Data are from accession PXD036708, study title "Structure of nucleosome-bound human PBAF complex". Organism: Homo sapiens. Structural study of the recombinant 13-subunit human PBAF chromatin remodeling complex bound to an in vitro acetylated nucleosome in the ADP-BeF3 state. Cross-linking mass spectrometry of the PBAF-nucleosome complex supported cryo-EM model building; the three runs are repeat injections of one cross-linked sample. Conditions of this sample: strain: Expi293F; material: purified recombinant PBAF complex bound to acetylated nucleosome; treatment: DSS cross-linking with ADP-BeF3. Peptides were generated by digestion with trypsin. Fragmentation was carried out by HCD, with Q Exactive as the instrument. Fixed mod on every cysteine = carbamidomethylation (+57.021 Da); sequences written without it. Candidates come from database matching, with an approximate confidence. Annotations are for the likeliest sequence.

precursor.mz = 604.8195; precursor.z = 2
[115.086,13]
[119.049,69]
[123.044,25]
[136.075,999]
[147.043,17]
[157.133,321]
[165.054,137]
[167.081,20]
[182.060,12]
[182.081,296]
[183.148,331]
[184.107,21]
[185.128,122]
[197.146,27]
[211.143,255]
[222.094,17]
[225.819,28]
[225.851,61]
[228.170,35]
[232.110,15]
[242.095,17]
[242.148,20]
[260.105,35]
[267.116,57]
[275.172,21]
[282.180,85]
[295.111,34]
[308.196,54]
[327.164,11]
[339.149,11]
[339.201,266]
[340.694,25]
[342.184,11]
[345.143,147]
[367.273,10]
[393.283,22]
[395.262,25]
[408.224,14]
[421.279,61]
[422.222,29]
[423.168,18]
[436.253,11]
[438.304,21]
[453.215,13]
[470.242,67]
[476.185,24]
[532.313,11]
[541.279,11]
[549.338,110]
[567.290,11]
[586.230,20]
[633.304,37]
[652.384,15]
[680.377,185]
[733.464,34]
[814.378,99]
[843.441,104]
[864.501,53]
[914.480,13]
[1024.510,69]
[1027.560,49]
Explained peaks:
y1: 182.081
y2: 345.143
y3: 476.185
y6: 814.378
y8: 1024.510
b2: 185.128
b3: 282.180
b4: 395.262
b7: 733.464
b8: 864.501
b9: 1027.560
y4-H2O: 586.230
a2: 157.133
internal IP-CO: 183.148
internal IP: 211.143
internal QM-CO: 232.110
internal IQ: 242.148
internal QM: 260.105
internal MY-CO: 267.116
internal MY: 295.111
internal PLP: 308.196
internal PIQ: 339.201
internal IPLP: 421.279
internal QMY: 423.168
internal PIQM: 470.242
internal PLPIQ: 549.338
internal PIQMY: 633.304
internal PLPIQM: 680.377
Y immonium: 136.075
Candidate: AIPLPIQMYY - secure
Modified residues: none; Formula: C59H89N11O14S; Mass error: -5.5 ppm; Explained intensity: 82%; Backbone bonds with an ion: 6 of 9; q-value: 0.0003; Taxon: Homo sapiens; Neutral mass: 1207.624 Da; Termini: one end was not made by the enzyme; Residues the ladder does not order: A1-I2, P5-Q7